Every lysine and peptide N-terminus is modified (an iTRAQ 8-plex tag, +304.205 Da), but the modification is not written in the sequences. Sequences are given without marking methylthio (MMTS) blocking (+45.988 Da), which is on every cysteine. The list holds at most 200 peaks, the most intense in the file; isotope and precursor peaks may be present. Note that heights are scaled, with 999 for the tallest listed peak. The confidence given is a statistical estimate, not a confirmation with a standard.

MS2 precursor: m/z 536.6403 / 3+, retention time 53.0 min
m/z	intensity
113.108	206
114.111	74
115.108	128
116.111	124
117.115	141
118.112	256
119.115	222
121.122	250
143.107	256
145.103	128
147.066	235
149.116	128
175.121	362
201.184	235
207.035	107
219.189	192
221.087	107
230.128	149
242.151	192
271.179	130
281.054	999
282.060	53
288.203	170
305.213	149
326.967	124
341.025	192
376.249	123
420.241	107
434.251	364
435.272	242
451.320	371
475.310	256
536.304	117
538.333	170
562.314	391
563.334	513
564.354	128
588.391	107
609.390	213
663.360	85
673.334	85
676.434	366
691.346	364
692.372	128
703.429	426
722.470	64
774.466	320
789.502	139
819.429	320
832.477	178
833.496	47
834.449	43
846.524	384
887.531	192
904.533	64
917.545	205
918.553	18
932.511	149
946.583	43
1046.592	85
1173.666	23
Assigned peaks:
175.121 → y(1) +R
288.203 → y(2) +L
435.272 → y(3) +F
563.334 → y(4) +Q
789.502 → y(6) +LL
846.524 → y(7) +G
917.545 → y(8) +A
1046.592 → y(9) +E
434.251 → b(1) +E
562.314 → b(2) +Q
691.346 → b(3) +E
819.429 → b(5) +AG
932.511 → b(6) +L
1173.666 → b(8) +LQ
271.179 → y(2)-NH3
673.334 → b(3)-H2O
663.360 → a(3)
242.151 → int. AGL
305.213 → intact tag
113.108 → tag reporter
114.111 → tag reporter
115.108 → tag reporter
116.111 → tag reporter
117.115 → tag reporter
118.112 → tag reporter
119.115 → tag reporter
121.122 → tag reporter
918.553 → y(8) 13C
ID: EQEAGLLQFLR [0.99]
Formula: C65[13C]7H118N19[15N]O21
Share of listed intensity explained: 48%
Bond coverage: 10 of 10
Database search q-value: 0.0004
Protein match: Hsp70-binding protein 1 (HSPBP1, Q9NZL4)
Location: 218-228
Residues whose order the peaks leave open: none

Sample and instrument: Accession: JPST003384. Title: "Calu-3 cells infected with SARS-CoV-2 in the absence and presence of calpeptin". The material is from Homo sapiens. Proteins were digested with trypsin. Data were collected on TripleTOF 5600.